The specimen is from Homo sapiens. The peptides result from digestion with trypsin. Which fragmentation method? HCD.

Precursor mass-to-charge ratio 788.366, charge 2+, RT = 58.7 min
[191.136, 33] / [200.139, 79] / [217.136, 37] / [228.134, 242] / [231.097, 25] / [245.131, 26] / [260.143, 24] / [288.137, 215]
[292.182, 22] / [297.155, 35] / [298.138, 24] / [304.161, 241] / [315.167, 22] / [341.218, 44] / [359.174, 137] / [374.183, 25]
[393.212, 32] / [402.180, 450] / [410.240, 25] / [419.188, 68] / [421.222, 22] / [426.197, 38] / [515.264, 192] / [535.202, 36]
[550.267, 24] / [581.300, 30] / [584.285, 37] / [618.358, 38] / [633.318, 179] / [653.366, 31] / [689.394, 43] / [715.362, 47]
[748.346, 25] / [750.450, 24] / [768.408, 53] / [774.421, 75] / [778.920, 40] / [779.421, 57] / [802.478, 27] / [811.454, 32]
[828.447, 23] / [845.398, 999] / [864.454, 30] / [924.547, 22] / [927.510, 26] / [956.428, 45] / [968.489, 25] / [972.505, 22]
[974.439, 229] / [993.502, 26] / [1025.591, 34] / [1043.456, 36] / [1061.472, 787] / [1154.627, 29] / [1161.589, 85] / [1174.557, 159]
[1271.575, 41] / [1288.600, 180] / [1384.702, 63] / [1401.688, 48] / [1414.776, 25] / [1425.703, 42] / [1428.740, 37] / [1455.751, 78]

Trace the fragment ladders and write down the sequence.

Precursor m/z 788.366 at 2+ works out to 1574.717 Da neutral mass.

Reading from the C-terminal end, the y series starts at water plus a proton (19.018):
y2 304.161: +285.143 = maybe E + R, or V + W; order not shown
y3 419.188: +115.027 = D
y5 633.318: +214.130 = maybe L/I + T; order not shown
y6 748.346: +115.028 = D
y7 845.398: +97.052 = P
y8 974.439: +129.041 = E
y9 1061.472: +87.033 = S
y10 1174.557: +113.085 = L/I
y11 1288.600: +114.043 = N
y12 1401.688: +113.088 = L/I
Subtract the last y ion from the whole peptide (MH+): 174.04 = a gap that this step does not resolve

b series, read from the N-terminus, beginning at a proton (1.007):
b2 288.137: +287.130 = maybe M + R, or T + W; order not shown
b3 402.180: +114.043 = N
b4 515.264: +113.084 = L/I

These singly charged ions give only part of the sequence: <gap 174.04>LNLSEPD<gap 214.130>D<gap 285.143>. Leu and Ile weigh the same, so both are written L.

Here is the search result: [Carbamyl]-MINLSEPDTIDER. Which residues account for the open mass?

Gap 174.04 -> [Carbamyl]-M (174.046)
Gap 214.130 -> TI (214.132)
Gap 285.143 -> ER (285.144)
Calculated mass 1574.725 Da; observed 1574.717 Da.

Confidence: almost certain, 99%
Ions assigned:
304.161: y_2 +ER
419.188: y_3 +D
633.318: y_5 +TI
748.346: y_6 +D
845.398: y_7 +P
974.439: y_8 +E
1061.472: y_9 +S
1174.557: y_10 +L
1288.600: y_11 +N
1401.688: y_12 +I
288.137: b_2 +[Carbamyl]-MI
402.180: b_3 +N
515.264: b_4 +L
956.428: y_8-H2O
1043.456: y_9-H2O
1271.575: y_11-NH3
584.285: b_5-H2O
260.143: a_2
374.183: a_3
200.139: internal IN-CO
228.134: internal IN
297.155: internal NLS-H2O
315.167: internal NLS
341.218: internal INL